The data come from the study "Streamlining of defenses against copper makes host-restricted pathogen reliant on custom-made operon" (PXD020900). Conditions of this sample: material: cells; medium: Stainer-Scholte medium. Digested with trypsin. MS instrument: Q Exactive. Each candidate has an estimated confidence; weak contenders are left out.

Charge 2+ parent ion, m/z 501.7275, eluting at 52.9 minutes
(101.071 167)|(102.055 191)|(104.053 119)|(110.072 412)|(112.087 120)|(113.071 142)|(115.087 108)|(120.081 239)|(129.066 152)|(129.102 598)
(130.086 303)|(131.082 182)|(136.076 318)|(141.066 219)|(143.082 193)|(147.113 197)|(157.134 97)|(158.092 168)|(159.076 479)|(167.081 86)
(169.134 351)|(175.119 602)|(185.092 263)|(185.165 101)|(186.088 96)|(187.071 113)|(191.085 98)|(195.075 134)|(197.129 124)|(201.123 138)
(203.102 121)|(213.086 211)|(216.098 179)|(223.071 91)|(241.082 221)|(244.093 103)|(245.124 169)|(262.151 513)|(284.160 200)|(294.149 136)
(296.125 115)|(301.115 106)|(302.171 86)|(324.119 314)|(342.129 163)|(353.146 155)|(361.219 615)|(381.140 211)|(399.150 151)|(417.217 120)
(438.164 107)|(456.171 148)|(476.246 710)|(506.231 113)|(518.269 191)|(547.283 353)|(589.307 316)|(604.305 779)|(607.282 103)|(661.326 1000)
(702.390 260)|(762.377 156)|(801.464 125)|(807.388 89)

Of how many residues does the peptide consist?
The peptide is 10 residues long.

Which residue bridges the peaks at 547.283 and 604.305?
Taking the difference yields 57.022, in agreement with glycine (G), residue mass 57.021.

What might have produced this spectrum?
[Gln->pyro-Glu]-QETGGADVSR (99%)

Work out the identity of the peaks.
101.071	imm. Q
102.055	imm. E
112.087	imm. R-17
129.066	internal-GA
131.082	internal-TG-28
141.066	internal-TG-18
158.092	y_1-17
159.076	internal-TG
175.119	y_1
186.088	internal-GGA
187.071	internal-AD
213.086	a_2
216.098	internal-TGG
223.071	b_2-18
241.082	b_2
244.093	internal-GAD
245.124	y_2-17
262.151	y_2
301.115	internal-GGAD
324.119	b_3-18
342.129	b_3
361.219	y_3
381.140	b_4-18
399.150	b_4
438.164	b_5-18
456.171	b_5
476.246	y_4
547.283	y_5
604.305	y_6
661.326	y_7
762.377	y_8